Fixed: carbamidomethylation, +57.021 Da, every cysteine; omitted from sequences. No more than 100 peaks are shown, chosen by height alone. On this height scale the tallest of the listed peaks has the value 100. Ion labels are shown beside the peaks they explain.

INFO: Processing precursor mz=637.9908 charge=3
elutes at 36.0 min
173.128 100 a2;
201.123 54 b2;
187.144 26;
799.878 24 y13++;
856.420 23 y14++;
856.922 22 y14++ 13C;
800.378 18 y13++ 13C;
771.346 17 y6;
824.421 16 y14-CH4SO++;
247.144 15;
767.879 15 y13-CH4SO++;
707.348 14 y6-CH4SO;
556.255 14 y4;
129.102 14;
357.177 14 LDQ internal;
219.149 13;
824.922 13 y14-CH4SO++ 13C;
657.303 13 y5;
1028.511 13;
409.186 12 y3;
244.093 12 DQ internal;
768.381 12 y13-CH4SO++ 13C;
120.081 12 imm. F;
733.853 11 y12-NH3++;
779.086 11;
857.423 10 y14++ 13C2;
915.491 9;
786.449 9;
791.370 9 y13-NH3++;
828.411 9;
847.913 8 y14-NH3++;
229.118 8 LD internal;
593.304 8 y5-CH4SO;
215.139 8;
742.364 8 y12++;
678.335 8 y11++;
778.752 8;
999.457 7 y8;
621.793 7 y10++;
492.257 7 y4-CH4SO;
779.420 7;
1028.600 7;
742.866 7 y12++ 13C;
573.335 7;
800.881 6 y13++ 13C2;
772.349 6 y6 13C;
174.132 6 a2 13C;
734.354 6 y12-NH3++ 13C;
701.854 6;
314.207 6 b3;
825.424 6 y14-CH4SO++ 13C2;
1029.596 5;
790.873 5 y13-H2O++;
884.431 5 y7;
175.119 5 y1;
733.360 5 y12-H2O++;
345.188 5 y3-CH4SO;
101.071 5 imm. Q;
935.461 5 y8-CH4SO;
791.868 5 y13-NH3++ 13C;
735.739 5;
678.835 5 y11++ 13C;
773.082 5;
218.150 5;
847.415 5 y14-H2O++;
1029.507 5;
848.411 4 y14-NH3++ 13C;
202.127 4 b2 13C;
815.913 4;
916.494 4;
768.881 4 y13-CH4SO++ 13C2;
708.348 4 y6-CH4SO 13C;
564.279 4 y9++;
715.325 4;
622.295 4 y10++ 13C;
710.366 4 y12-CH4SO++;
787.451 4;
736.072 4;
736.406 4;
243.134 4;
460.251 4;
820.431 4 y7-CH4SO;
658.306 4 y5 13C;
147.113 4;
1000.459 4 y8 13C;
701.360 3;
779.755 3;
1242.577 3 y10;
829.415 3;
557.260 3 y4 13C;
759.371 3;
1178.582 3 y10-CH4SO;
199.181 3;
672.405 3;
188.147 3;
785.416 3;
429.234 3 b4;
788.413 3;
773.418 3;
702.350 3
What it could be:
1. SLLDQLDKDINTFSM[Oxidation]R 0.99
Calculated monoisotopic mass: 1910.9408 Da; Precursor mass error: +5.1 ppm; Explained intensity: 72%; Backbone bonds with an ion: 13 of 15; Precursor neutral mass: 1910.951 Da

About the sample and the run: The sample material stems from Homo sapiens. Conditions of this sample: clinical group: histologically normal; time: fetal; material: ovary; extract: basic reversed-phase peptide fractionation; method: basic reversed-phase fractionation, LTQ Orbitrap Velos; fraction: 14. For these spectra the fragmentation method was HCD.